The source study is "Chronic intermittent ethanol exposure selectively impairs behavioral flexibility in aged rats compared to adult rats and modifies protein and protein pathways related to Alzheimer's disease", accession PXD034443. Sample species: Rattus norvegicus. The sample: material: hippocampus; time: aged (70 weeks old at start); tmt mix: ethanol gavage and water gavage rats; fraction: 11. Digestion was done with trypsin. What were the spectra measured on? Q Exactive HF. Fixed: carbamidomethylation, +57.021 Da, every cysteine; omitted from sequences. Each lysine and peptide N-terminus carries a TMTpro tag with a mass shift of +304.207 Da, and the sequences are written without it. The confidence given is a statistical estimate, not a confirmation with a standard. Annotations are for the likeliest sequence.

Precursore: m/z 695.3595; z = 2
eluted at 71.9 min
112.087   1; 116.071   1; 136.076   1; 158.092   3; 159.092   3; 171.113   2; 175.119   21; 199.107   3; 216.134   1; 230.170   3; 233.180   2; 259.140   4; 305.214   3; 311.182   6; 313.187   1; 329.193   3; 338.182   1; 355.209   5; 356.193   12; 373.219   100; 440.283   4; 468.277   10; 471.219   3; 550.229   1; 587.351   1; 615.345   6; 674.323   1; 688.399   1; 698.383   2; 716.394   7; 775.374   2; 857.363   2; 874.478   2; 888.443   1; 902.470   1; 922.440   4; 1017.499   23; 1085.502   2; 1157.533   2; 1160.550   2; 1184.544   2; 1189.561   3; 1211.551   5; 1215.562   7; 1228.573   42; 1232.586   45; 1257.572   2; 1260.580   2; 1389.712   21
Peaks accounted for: 175.119: y1; 373.219: y3; 674.323: y5; 775.374: y6; 922.440: y7; 468.277: b1; 615.345: b2; 716.394: b3; 902.470: b4; 1017.499: b5; 158.092: y1-NH3; 259.140: y2-NH3; 355.209: y3-H2O; 356.193: y3-NH3; 471.219: y4-NH3; 698.383: b3-H2O; 440.283: a1; 587.351: a2; 688.399: a3; 874.478: a4; 1389.712: precursor; 171.113: internal PT-CO; 199.107: internal PT; 550.229: internal FTWD; 112.087: Imm-R-NH3; 136.076: Imm-Y; 159.092: Imm-W; 305.214: tag ion
Candidate peptides: {"YFTWDPTR": "99%"}
PTMs: only the fixed ones; Elemental formula: C60[13C]7H93N13[15N]2O17; Theoretical neutral mass: 1388.7049 Da; Cleavages seen: 6 of 7; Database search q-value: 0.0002; Order not fixed by the main ion series: P6-T7